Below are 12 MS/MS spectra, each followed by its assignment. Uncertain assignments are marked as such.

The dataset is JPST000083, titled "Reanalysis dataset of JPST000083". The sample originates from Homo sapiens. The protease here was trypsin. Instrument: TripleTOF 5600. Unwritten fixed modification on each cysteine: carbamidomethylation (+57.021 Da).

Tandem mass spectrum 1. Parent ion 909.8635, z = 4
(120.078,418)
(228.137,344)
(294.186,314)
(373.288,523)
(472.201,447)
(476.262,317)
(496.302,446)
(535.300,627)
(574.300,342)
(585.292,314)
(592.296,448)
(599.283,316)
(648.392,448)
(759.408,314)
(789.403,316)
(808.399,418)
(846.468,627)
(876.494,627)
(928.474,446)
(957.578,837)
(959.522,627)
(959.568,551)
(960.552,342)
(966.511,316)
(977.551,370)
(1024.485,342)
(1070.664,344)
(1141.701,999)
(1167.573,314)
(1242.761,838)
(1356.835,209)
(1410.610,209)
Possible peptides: unassigned

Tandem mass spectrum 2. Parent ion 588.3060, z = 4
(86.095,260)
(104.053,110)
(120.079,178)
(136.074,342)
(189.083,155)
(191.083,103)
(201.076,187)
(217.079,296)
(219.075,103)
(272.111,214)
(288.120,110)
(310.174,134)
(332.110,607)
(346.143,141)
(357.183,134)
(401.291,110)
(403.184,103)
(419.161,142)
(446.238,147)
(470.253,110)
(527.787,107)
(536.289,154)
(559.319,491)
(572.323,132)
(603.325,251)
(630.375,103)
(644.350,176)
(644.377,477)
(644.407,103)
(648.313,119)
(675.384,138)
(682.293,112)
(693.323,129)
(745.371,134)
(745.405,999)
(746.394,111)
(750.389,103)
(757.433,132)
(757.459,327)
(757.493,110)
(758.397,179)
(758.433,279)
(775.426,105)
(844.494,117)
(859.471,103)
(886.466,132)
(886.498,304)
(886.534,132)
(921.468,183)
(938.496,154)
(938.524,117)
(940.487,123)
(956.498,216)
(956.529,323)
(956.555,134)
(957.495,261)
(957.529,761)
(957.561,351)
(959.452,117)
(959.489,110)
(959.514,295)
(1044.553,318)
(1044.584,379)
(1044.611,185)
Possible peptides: not identified

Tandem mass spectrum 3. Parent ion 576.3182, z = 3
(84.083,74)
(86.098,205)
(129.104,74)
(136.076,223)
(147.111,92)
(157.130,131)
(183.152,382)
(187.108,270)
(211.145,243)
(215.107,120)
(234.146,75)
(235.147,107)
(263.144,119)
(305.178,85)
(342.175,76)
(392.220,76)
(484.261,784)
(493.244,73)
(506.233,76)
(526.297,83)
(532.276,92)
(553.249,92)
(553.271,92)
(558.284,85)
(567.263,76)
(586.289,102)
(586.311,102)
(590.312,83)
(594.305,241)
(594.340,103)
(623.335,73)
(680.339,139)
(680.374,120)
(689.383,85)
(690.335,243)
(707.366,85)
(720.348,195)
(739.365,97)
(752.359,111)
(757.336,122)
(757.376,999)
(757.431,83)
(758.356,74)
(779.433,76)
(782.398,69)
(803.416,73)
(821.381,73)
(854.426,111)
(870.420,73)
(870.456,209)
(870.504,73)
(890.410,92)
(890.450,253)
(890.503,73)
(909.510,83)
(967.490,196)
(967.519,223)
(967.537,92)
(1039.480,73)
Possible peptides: no reliable match

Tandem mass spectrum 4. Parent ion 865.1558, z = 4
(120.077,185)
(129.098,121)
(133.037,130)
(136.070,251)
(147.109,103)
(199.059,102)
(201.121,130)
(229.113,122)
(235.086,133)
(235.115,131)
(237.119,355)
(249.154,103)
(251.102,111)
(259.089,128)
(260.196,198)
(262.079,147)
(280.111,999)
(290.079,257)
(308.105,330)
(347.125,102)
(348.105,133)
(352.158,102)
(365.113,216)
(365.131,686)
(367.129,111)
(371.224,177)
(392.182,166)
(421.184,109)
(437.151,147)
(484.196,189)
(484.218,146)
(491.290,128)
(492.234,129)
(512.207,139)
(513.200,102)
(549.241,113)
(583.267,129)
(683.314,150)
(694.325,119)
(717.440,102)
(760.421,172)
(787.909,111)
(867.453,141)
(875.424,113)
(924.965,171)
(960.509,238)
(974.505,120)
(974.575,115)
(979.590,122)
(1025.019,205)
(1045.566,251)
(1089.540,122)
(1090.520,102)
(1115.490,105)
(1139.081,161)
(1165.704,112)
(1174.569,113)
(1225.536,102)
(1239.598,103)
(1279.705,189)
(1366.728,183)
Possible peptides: no confident match

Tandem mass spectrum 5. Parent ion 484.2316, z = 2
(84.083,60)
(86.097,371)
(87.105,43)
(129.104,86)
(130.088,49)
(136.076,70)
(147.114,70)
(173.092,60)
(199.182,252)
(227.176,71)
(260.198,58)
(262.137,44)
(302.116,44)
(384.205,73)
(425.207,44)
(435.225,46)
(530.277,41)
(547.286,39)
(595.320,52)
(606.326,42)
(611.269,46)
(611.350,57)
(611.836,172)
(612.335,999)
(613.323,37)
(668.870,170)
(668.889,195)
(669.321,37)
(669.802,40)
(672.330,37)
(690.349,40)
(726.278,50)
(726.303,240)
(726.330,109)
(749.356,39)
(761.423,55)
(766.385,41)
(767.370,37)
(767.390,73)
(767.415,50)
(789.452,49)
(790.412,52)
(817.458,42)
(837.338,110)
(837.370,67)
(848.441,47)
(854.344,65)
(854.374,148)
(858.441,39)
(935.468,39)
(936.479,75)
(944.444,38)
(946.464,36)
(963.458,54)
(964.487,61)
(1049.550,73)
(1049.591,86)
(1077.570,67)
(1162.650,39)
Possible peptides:
* IQDWYDK [fairly confident, 85%]
Mods: none | Elemental formula: C45H62N10O14 | Theoretical neutral mass: 966.4447 Da | Protein's organism: Homo sapiens | Order not fixed by the main ion series: D3-W4
Annotation: 84.083: immonium K-NH3 | 86.097: immonium L/I | 129.104: y1-H2O | 130.088: y1-NH3 | 136.076: immonium Y | 147.114: y1 | 262.137: y2 | 425.207: y3 | 726.303: y5 | 837.338: y6-NH3 | 854.374: y6

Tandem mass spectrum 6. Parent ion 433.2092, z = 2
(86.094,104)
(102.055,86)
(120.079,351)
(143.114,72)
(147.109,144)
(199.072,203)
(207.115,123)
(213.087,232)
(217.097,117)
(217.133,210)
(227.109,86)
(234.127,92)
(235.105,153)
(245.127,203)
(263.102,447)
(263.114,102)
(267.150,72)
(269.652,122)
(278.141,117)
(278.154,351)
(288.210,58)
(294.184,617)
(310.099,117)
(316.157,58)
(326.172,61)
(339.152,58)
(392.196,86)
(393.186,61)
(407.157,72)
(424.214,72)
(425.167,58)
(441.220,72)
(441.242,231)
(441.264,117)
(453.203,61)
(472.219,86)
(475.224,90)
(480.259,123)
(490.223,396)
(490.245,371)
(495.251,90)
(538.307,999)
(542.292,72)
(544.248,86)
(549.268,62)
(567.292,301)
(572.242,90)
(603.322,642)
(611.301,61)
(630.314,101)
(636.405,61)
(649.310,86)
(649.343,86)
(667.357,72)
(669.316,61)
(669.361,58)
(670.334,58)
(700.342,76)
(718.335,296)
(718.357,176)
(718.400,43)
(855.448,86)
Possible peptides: no confident match

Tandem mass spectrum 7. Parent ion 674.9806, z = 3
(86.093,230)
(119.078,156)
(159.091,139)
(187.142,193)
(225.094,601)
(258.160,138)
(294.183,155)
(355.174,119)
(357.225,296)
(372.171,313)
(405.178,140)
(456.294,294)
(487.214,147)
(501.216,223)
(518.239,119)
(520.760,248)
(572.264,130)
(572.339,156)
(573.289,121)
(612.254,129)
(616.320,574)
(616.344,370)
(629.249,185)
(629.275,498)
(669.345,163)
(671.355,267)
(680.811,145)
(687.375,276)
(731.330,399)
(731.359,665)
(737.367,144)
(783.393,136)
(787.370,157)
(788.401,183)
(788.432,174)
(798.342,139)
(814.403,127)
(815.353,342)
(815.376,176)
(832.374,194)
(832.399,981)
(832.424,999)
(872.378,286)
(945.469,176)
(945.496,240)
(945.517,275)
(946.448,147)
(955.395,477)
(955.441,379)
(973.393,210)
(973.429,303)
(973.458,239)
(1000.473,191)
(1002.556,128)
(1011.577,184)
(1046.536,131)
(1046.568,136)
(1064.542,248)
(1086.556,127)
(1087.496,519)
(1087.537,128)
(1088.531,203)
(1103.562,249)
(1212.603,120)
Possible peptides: no confident match

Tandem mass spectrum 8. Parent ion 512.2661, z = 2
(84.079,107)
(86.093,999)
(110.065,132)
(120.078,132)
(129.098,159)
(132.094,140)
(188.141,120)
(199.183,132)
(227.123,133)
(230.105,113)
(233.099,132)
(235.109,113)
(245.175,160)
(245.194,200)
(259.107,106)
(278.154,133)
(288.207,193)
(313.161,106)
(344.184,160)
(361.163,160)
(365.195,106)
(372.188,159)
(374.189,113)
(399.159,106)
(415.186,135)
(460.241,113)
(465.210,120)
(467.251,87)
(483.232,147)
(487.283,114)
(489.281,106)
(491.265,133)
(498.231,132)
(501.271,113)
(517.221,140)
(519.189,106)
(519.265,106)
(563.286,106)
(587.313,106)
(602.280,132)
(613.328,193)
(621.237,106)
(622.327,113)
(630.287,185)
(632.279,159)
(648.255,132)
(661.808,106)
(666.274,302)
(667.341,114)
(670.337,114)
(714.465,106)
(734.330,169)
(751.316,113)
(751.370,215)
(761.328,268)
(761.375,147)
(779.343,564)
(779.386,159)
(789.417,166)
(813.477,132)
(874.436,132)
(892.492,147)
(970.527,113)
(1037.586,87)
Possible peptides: no reliable match

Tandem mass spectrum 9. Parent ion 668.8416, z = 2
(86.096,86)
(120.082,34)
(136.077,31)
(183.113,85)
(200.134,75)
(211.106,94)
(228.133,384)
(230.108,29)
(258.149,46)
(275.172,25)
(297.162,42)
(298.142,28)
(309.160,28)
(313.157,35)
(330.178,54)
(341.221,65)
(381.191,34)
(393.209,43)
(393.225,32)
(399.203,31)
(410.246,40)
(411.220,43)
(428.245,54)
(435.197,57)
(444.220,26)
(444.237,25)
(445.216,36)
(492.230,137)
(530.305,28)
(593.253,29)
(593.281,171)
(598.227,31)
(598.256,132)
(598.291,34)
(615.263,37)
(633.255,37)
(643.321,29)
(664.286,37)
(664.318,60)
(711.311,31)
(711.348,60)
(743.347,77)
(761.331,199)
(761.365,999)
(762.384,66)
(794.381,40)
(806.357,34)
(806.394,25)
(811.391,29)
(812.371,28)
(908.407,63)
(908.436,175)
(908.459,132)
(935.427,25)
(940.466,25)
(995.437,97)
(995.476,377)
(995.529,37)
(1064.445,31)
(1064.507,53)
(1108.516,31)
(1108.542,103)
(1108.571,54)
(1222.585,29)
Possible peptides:
* LNISFPATGCQK via the M+1 peak [fairly confident, 90%]
Mods: only the fixed ones | Elemental formula: C58H94N16O18S | Theoretical neutral mass: 1334.6653 Da | Order not fixed by the main ion series: Q11-K12
Annotation: 86.096: immonium L/I | 120.082: immonium F | 211.106: b2-NH3 | 228.133: b2 | 258.149: y2-NH3 | 275.172: y2 | 341.221: b3 | 381.191: y7^2 | 410.246: b4-H2O | 411.220: b4-NH3 | 428.245: b4 | 435.197: y3 | 492.230: y4 | 593.281: y5 | 615.263: int. PATGCQ | 664.318: y6 | 743.347: y7-H2O | 761.365: y7 | 908.436: y8 | 995.476: y9 | 1108.542: y10 | 1222.585: y11

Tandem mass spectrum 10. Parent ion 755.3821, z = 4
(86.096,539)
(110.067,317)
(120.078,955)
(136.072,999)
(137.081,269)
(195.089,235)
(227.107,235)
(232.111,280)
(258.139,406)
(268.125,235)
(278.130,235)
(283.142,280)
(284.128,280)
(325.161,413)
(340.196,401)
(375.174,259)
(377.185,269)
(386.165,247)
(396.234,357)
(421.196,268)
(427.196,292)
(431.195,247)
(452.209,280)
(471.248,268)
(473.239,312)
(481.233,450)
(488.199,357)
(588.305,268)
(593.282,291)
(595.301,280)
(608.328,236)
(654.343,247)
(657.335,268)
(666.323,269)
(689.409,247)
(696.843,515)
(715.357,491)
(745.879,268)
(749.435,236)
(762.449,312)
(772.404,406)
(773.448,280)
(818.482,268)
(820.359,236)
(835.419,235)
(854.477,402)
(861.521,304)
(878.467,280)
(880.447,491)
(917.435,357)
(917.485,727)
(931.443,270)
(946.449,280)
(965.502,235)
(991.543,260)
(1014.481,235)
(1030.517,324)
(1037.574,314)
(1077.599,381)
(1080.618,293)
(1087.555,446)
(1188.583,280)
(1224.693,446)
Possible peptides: none found

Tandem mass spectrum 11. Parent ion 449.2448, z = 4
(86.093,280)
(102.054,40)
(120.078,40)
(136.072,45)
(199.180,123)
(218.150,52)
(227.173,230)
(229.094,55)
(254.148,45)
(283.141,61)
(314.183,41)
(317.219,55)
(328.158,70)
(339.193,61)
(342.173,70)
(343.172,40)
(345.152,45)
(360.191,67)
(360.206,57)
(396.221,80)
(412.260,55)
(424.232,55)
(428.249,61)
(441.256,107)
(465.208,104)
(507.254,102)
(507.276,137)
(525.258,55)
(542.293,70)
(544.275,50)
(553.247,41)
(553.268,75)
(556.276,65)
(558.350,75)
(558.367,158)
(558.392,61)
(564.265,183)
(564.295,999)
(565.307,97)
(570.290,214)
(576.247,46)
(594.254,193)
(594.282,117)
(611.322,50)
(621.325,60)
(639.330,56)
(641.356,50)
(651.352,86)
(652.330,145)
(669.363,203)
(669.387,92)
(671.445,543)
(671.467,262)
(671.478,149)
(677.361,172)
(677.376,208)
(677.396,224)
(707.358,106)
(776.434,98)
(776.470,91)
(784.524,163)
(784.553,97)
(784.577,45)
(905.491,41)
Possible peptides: unknown

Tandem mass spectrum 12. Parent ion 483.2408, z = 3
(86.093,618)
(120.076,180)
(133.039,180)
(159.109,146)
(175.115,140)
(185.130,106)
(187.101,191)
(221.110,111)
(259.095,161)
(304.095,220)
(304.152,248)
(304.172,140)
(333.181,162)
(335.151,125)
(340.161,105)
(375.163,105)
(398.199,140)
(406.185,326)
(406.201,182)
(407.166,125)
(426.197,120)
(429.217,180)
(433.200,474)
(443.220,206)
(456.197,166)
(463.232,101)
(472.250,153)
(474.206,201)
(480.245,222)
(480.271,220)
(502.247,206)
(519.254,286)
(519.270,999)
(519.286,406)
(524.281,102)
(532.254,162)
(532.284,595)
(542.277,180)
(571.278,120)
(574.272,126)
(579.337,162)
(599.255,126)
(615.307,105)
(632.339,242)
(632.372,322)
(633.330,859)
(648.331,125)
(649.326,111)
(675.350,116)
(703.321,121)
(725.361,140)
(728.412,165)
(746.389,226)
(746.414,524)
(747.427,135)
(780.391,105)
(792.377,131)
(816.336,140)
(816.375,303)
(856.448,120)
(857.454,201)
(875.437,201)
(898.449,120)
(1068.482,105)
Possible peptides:
* IAEEVNCLLACR [fairly confident, 90%]
Mods: only the fixed ones | Elemental formula: C59H102N18O20S2 | Theoretical neutral mass: 1446.6959 Da | Protein's organism: Homo sapiens | Order not fixed by the main ion series: I1-A2, C7-L8, C11-R12
Annotation: 86.093: immonium L/I | 185.130: b2 | 335.151: y2 | 406.185: y3 | 443.220: b4 | 502.247: y4-NH3 | 519.270: y4 | 524.281: b5-H2O | 542.277: b5 | 792.377: y6